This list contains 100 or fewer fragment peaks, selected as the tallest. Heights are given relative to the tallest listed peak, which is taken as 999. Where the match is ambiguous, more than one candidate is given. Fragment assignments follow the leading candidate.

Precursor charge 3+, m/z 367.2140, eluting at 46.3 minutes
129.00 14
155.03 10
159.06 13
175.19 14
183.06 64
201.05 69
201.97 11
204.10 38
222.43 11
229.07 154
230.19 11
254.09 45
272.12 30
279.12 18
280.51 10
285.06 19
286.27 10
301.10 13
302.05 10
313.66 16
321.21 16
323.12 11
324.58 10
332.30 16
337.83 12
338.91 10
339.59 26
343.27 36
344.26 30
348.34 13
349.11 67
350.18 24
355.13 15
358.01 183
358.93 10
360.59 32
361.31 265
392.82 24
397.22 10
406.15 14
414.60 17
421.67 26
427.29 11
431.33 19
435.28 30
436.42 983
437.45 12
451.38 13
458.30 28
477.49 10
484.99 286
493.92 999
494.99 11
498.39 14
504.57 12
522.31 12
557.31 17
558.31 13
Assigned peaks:
201.05,a2
229.07,b2
254.09,y2-H2O
343.27,y5 2+
361.31,prec-H2O 3+
392.82,y6 2+
436.42,y7 2+
458.30,y3
484.99,y8-H2O 2+
493.92,y8 2+
Top candidate: IDSVKVWPR (confidence 99%)
Modified residues: none; Chemical formula: C51H82N14O13; Calculated monoisotopic mass: 1098.6186 Da; Mass error: +1.4 ppm; Explained intensity: 74%; Cleavages seen: 5 of 8; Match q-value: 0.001; Protein match: Alpha-2-HS-glycoprotein (AHSG, P12763); Residues: 63-71; Order taken from the database: K5-V6, W7-R9

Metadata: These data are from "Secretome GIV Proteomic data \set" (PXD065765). Organism(s): Grouper iridovirus. Grouper kidney cells infected with GIV (MOI 0.1, 24 h); supernatant filtered through 0.1 µm, concentrated on 3 kDa centrifugal filters, trypsin digested; label-free LC-MS/MS on LTQ Orbitrap Velos. Conditions of this sample: strain: grouper kidney (GK) cell line; material: culture supernatant (secretome); treatment: Grouper iridovirus infection; dose: MOI 0.1; time: 24 hours post infection; extract: 0.1 µm filtered, 3 kDa concentrated supernatant proteins. Digestion of the proteins employed trypsin. Tandem mass spectra were obtained on LTQ Orbitrap Velos by means of CID fragmentation. Fragment m/z values are accurate only to about 0.5.